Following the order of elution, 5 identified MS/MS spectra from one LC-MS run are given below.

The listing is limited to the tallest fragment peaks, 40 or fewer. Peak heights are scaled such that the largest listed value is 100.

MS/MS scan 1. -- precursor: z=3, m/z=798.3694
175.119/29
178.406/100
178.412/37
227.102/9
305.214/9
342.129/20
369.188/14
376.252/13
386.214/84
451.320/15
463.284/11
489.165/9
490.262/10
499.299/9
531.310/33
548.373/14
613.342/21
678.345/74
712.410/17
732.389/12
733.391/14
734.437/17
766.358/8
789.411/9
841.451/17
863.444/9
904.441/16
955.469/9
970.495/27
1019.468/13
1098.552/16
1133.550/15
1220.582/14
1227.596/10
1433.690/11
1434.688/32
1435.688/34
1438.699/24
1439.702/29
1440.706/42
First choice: [+304.2071]-PEM[+15.9949]PEDM[+15.9949]EQEEVNIPNR
Match probability: 0.99
Also possible: none in contention
Precursor mass error: +0.7 ppm; Order not shown by the fragments: P1-E2, P4-E5, P15-N16
Peak annotations:
175.119 y_1
386.214 y_3
499.299 y_4
613.342 y_5
712.410 y_6
841.451 y_7
970.495 y_8
1098.552 y_9
1227.596 y_10
531.310 b_2
678.345 b_3
904.441 b_5
1019.468 b_6
369.188 y_3-NH3
955.469 b_6-CH4SO
227.102 int. PE
342.129 int. PED
489.165 int. M[+15.9949]PED
305.214 whole tag

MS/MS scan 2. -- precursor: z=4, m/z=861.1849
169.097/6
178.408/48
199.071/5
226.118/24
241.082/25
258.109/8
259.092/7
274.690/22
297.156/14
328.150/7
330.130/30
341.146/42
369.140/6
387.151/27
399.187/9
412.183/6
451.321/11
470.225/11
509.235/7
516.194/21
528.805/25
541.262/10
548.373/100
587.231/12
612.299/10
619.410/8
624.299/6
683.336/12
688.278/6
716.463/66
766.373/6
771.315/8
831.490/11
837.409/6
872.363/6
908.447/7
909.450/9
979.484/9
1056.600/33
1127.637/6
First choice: [+42.0106]-SEAGEATTTTTTTLPQAPTEAAAAAPQDPAPK[+304.2071]
Match probability: 0.90
Also possible: none in contention
Precursor mass error: -0.4 ppm; Order not shown by the fragments: S1-E2, T8-A24, P26-Q27
Peak annotations:
451.321 y_1
548.373 y_2
274.690 y_2++
619.410 y_3
716.463 y_4
831.490 y_5
1056.600 y_7
528.805 y_7++
1127.637 y_8
259.092 b_2
330.130 b_3
387.151 b_4
516.194 b_5
587.231 b_6
688.278 b_7
241.082 b_2-H2O
369.140 b_4-H2O
771.315 b_8-H2O
872.363 b_9-H2O
169.097 int. AP
226.118 int. PQ
258.109 int. EAG
297.156 int. PQA
328.150 int. PTE
341.146 int. PQD
399.187 int. APTE
412.183 int. APQD
470.225 int. PTEAA
509.235 int. PQDPA
541.262 int. PTEAAA
624.299 int. PQAPTE

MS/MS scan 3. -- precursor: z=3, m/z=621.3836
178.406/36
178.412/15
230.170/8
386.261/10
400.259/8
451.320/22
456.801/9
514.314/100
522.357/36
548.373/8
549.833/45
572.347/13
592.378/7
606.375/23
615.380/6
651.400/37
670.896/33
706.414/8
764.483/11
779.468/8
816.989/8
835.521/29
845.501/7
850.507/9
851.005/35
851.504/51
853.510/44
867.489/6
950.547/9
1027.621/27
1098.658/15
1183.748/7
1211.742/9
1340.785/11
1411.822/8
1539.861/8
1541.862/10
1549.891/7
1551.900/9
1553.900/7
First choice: [+304.2071]-RQPILDAIEAK[+304.2071]
Match probability: 0.99
Also possible: none in contention
Precursor mass error: +0.4 ppm; Order not shown by the fragments: R1-I4
Peak annotations:
451.320 y_1
522.357 y_2
651.400 y_3
764.483 y_4
835.521 y_5
950.547 y_6
400.259 b_4++
456.801 b_5++
1027.621 b_6
514.314 b_6++
1098.658 b_7
549.833 b_7++
1211.742 b_8
606.375 b_8++
1340.785 b_9
670.896 b_9++
1411.822 b_10
706.414 b_10++
572.347 b_2-NH3
1183.748 a_8
615.380 p-H2O+++

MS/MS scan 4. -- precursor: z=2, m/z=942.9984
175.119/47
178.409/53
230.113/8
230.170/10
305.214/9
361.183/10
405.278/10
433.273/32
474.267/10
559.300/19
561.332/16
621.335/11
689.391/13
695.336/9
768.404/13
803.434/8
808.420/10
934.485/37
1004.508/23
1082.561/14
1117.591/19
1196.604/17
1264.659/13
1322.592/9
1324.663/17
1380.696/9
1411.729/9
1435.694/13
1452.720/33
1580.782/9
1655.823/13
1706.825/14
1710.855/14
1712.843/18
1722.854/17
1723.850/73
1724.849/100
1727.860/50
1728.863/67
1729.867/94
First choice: [+304.2071]-QQQNSNIFFLADR
Match probability: 0.99
Also possible: none in contention
Precursor mass error: +0.4 ppm; Order not shown by the fragments: S5-N6, A11-D12
Peak annotations:
175.119 y_1
361.183 y_3
474.267 y_4
621.335 y_5
768.404 y_6
1082.561 y_9
1196.604 y_10
1324.663 y_11
1452.720 y_12
433.273 b_1
561.332 b_2
689.391 b_3
803.434 b_4
1004.508 b_6
1117.591 b_7
1264.659 b_8
1411.729 b_9
1435.694 y_12-NH3
405.278 a_1
934.485 p-NH3++
305.214 whole tag

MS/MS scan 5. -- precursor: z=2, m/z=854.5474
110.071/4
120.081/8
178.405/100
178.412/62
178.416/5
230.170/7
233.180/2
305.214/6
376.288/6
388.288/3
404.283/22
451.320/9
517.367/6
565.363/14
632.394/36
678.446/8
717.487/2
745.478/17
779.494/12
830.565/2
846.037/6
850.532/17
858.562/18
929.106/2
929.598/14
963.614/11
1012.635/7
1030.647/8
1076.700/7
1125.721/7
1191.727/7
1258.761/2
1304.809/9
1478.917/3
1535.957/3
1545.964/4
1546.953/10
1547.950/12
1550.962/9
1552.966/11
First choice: [+304.2071]-VLDIIATINK[+304.2071]
Match probability: 0.99
Also possible: none in contention
Precursor mass error: +0.6 ppm; Order not shown by the fragments: none
Peak annotations:
451.320 y_1
565.363 y_2
678.446 y_3
779.494 y_4
850.532 y_5
963.614 y_6
1076.700 y_7
1191.727 y_8
1304.809 y_9
404.283 b_1
517.367 b_2
632.394 b_3
745.478 b_4
858.562 b_5
929.598 b_6
1030.647 b_7
1012.635 b_7-H2O
1125.721 b_8-H2O
376.288 a_1
717.487 a_4
830.565 a_5
846.037 p-NH3++
305.214 whole tag

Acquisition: Species sampled: Homo sapiens. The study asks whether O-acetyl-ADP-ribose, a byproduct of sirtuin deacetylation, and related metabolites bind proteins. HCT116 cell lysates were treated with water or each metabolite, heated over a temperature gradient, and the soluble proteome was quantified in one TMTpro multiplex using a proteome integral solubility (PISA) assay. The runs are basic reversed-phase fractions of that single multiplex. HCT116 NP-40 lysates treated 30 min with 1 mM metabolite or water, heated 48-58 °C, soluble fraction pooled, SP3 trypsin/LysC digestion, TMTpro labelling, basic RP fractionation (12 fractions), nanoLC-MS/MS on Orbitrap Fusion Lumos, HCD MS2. Sample details: strain: HCT116; material: cell lysate; extract: soluble fraction after 48-58 °C heat gradient; multiplexed treatments: water control, O-acetyl-ADP-ribose, ADP-ribose, nicotinamide, NAD, AMP (1 mM each). Cleavage enzyme: trypsin. Run on Orbitrap Fusion Lumos, fragmented with HCD.